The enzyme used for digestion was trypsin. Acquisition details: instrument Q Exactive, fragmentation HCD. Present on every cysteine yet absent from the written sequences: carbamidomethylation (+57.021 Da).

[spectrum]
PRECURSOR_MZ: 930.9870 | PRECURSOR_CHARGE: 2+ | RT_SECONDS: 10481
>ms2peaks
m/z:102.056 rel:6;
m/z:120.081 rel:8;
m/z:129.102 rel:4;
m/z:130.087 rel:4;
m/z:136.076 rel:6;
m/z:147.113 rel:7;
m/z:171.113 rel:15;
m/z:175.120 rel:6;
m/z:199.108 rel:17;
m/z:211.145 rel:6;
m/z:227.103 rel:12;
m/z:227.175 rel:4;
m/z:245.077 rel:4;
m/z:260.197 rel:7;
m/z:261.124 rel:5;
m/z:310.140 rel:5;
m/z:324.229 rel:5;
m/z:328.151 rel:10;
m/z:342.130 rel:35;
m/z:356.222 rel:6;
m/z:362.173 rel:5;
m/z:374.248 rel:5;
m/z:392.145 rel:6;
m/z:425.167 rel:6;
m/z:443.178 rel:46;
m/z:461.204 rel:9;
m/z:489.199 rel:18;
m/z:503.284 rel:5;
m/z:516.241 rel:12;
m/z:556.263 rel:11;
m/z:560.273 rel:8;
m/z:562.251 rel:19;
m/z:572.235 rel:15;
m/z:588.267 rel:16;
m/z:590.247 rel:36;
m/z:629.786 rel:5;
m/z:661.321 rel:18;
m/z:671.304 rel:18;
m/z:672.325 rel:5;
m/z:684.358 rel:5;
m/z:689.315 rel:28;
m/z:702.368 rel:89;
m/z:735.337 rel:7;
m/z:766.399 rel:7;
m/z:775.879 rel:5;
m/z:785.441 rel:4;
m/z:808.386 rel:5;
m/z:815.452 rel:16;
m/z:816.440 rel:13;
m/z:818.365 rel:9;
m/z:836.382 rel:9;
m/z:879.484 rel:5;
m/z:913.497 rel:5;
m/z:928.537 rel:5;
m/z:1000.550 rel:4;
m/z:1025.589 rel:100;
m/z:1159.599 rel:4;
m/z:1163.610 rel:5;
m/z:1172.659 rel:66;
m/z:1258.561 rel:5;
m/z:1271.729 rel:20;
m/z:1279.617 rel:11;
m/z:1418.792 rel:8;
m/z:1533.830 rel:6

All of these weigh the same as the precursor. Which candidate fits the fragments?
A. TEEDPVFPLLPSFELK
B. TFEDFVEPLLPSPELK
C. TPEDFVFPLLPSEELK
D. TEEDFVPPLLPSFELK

(C)

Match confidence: 0.99
Marked peaks: Imm-E 102.056; Imm-F 120.081; y1-H2O 129.102; y1-NH3 130.087; y1 147.113; a2 171.113; b2 199.108; internal PL 211.145; internal PE 227.103; internal LL 227.175; internal ED 245.077; y2 260.197; b3-H2O 310.140; internal PLL 324.229; b3 328.151; internal PED 342.130; internal DFV 362.173; internal EDF 392.145; b4-H2O 425.167; b4 443.178; internal PEDF 489.199; internal PSEEL 556.263; a5 562.251; b5-H2O 572.235; internal PEDFV 588.267; b5 590.247; a6 661.321; b6-H2O 671.304; y6-H2O 684.358; b6 689.315; y6 702.368; internal PEDFVF 735.337; a7 808.386; y7 815.452; b7 836.382; y8 928.537; y9 1025.589; b10 1159.599; y10 1172.659; y11 1271.729; y12 1418.792; y13 1533.830